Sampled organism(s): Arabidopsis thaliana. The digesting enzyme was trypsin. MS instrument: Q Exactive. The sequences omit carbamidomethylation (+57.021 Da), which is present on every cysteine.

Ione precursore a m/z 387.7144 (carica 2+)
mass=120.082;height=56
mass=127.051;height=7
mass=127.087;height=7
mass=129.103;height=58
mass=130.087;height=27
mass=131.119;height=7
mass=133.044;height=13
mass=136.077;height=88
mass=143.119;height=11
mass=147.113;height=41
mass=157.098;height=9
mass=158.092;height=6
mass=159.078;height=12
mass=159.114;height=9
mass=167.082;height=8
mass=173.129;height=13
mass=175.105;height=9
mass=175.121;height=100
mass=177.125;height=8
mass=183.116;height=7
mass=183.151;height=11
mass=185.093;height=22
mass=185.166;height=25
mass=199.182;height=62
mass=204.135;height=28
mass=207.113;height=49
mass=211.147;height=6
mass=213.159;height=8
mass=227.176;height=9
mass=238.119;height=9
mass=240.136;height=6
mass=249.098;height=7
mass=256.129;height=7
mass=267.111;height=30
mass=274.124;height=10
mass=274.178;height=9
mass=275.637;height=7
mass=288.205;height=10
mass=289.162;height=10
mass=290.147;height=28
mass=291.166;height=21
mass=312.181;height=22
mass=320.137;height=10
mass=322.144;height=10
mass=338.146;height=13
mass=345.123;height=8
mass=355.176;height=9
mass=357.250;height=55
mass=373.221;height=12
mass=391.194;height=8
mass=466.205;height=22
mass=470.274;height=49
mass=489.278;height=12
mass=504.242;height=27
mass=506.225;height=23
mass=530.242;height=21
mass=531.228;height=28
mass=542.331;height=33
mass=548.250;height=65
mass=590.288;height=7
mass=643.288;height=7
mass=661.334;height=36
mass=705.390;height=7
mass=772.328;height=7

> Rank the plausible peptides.
ILCPSGK
Match confidence: 0.98

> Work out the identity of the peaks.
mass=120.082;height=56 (?)
mass=127.051;height=7 (?)
mass=127.087;height=7 (?)
mass=129.103;height=58 (y1-H2O)
mass=130.087;height=27 (y1-NH3)
mass=131.119;height=7 (?)
mass=133.044;height=13 (imm C(cam))
mass=136.077;height=88 (?)
mass=143.119;height=11 (?)
mass=147.113;height=41 (y1)
mass=157.098;height=9 (?)
mass=158.092;height=6 (?)
mass=159.078;height=12 (?)
mass=159.114;height=9 (?)
mass=167.082;height=8 (?)
mass=173.129;height=13 (?)
mass=175.105;height=9 (?)
mass=175.121;height=100 (?)
mass=177.125;height=8 (?)
mass=183.116;height=7 (?)
mass=183.151;height=11 (?)
mass=185.093;height=22 (?)
mass=185.166;height=25 (?)
mass=199.182;height=62 (a2)
mass=204.135;height=28 (y2)
mass=207.113;height=49 (?)
mass=211.147;height=6 (?)
mass=213.159;height=8 (?)
mass=227.176;height=9 (b2)
mass=238.119;height=9 (?)
mass=240.136;height=6 (?)
mass=249.098;height=7 (?)
mass=256.129;height=7 (?)
mass=267.111;height=30 (?)
mass=274.124;height=10 (?)
mass=274.178;height=9 (?)
mass=275.637;height=7 (?)
mass=288.205;height=10 (?)
mass=289.162;height=10 (?)
mass=290.147;height=28 (?)
mass=291.166;height=21 (y3)
mass=312.181;height=22 (?)
mass=320.137;height=10 (?)
mass=322.144;height=10 (?)
mass=338.146;height=13 (?)
mass=345.123;height=8 (internal-CPS)
mass=355.176;height=9 (?)
mass=357.250;height=55 (?)
mass=373.221;height=12 (?)
mass=391.194;height=8 (?)
mass=466.205;height=22 (?)
mass=470.274;height=49 (?)
mass=489.278;height=12 (?)
mass=504.242;height=27 (?)
mass=506.225;height=23 (?)
mass=530.242;height=21 (y5-H2O)
mass=531.228;height=28 (y5-NH3)
mass=542.331;height=33 (?)
mass=548.250;height=65 (y5)
mass=590.288;height=7 (?)
mass=643.288;height=7 (?)
mass=661.334;height=36 (y6)
mass=705.390;height=7 (?)
mass=772.328;height=7 (?)

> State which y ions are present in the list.
y1, y2, y3, y5 and y6.

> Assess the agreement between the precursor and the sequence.
Calculation gives m/z 387.7126, hence an error of +4.8 ppm.

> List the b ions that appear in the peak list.
b2.

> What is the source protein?
Ubiquitin carboxyl-terminal hydrolase 14 (UBP14, Q8L6Y1), residues 451 to 457 (other genes whose proteins hold it: 3).